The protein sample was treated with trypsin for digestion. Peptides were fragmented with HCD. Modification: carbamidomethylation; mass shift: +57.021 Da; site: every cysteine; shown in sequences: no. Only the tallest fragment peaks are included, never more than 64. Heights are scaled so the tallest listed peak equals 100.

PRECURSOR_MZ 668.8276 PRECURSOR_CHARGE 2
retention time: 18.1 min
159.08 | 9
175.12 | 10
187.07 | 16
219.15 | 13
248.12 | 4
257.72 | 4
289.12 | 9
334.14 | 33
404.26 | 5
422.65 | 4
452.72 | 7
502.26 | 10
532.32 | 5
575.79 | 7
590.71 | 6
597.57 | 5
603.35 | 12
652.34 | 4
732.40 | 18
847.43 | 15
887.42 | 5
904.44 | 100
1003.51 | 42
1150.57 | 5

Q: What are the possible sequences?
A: DAFVGDEAQTKR (near certain, 99%)

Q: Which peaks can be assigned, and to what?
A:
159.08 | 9 [a2]
175.12 | 10 [y1]
187.07 | 16 [b2]
219.15 | 13 [n/a]
248.12 | 4 [n/a]
257.72 | 4 [n/a]
289.12 | 9 [n/a]
334.14 | 33 [b3]
404.26 | 5 [y3]
422.65 | 4 [n/a]
452.72 | 7 [y8^2]
502.26 | 10 [y9^2]
532.32 | 5 [y4]
575.79 | 7 [y10^2]
590.71 | 6 [n/a]
597.57 | 5 [n/a]
603.35 | 12 [y5]
652.34 | 4 [n/a]
732.40 | 18 [y6]
847.43 | 15 [y7]
887.42 | 5 [y8-NH3]
904.44 | 100 [y8]
1003.51 | 42 [y9]
1150.57 | 5 [y10]

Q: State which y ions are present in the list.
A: y1, y3, y4, y5, y6, y7, y8, y9 and y10.

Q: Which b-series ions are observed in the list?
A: b2 and b3.